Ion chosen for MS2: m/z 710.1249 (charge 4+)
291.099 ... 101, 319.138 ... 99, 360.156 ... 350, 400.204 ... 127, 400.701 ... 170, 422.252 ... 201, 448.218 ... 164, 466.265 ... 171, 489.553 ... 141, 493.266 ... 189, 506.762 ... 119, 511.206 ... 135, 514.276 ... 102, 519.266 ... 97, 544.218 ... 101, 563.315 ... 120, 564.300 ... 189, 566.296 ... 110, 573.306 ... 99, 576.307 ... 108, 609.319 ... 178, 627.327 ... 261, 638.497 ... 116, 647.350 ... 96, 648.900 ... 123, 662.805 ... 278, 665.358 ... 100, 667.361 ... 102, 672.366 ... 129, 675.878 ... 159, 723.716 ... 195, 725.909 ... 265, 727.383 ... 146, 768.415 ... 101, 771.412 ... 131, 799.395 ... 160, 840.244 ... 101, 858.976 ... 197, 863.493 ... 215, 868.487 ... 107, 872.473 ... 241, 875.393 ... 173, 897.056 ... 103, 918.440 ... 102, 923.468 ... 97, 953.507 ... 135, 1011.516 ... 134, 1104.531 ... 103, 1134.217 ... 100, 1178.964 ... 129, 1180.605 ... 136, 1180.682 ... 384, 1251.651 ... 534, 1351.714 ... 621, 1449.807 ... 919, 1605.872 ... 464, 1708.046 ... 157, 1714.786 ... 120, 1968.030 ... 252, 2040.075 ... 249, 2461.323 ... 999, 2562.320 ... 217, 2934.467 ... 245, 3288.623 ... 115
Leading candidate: EFTPPVQAAYQK[+27.9949]VVAGVANALAHKYH
Match confidence: 0.40
Competing matches: -
Peaks accounted for: 1449.807 y14, 1251.651 y12, 1605.872 y15, 360.156 b3-H2O, 1968.030 y18, 858.976 y16-NH3++, 448.218 int(YQK[+27.9949]), 799.395 b7, 675.878 y13++, 1180.605 y11, 953.507 y8, 1011.516 y19-NH3++, 1104.531 b10, 667.361 y13-NH3++, 768.415 y6, 319.138 y2, 923.468 b9-H2O

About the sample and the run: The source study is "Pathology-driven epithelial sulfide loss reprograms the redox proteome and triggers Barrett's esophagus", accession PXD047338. The sample was obtained from Homo sapiens. Experimental condition: material: esophageal biopsy. Proteins were subjected to digestion with trypsin. Source instrument: timsTOF Pro 2.